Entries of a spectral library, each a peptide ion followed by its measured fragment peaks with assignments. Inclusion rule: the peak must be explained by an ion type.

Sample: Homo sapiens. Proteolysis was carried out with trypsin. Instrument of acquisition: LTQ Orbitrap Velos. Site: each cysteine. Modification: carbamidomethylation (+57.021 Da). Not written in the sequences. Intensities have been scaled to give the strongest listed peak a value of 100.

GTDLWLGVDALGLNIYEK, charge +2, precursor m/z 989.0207
136.075:20 imm(Y)
141.066:26 b_2-H2O
147.112:16 y_1
159.091:86 imm(W)
200.141:18 internal LN-CO
228.134:25 internal LN
256.093:100 b_3-H2O
274.103:72 b_3
285.155:33 internal GLN
359.193:37 a_4
387.187:35 b_4
398.240:23 internal LGLN
439.219:70 y_3
552.301:24 y_4
666.344:38 y_5
836.451:71 y_7
1020.574:24 y_9
1291.702:65 y_12
1404.782:29 y_13
Confidence in the match: almost certain, 99%